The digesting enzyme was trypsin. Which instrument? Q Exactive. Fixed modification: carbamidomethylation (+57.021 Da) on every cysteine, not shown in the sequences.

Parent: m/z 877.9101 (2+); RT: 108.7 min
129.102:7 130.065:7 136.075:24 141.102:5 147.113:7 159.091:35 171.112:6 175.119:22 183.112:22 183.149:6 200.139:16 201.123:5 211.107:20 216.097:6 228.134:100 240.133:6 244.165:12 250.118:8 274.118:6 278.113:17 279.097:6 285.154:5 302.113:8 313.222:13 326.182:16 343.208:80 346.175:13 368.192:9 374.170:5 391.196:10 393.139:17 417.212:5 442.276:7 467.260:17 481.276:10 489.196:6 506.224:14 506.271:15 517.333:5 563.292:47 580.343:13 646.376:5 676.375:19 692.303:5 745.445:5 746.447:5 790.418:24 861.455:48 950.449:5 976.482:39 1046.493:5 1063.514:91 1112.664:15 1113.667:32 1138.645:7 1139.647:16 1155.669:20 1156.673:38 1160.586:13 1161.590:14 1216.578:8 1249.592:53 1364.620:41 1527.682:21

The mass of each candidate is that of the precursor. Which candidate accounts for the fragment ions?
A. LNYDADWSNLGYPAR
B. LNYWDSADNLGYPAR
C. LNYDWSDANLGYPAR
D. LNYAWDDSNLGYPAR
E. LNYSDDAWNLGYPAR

Option: C; peptide: LNYDWSDANLGYPAR. b and y ions matched to peaks: 13 for A, 13 for B, 16 for C, 10 for D and 11 for E.

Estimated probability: 99%
Explained peaks:
m/z 136.08: immonium Y
m/z 159.09: immonium W
m/z 171.11: int LG
m/z 175.12: y1
m/z 200.14: a2
m/z 211.11: b2-NH3
m/z 228.13: b2
m/z 250.12: int NY-CO
m/z 274.12: int WS
m/z 278.11: int NY
m/z 279.10: int YD
m/z 285.15: int NLG
m/z 302.11: int DW
m/z 326.18: y3-NH3
m/z 343.21: y3
m/z 374.17: b3-NH3
m/z 391.20: b3
m/z 393.14: int NYD
m/z 489.20: b4-NH3
m/z 506.22: b4
m/z 506.27: y4
m/z 563.29: y5
m/z 676.38: y6
m/z 692.30: b5
m/z 790.42: y7
m/z 861.46: y8
m/z 976.48: y9
m/z 1046.49: y10-NH3
m/z 1063.51: y10
m/z 1249.59: y11
m/z 1364.62: y12
m/z 1527.68: y13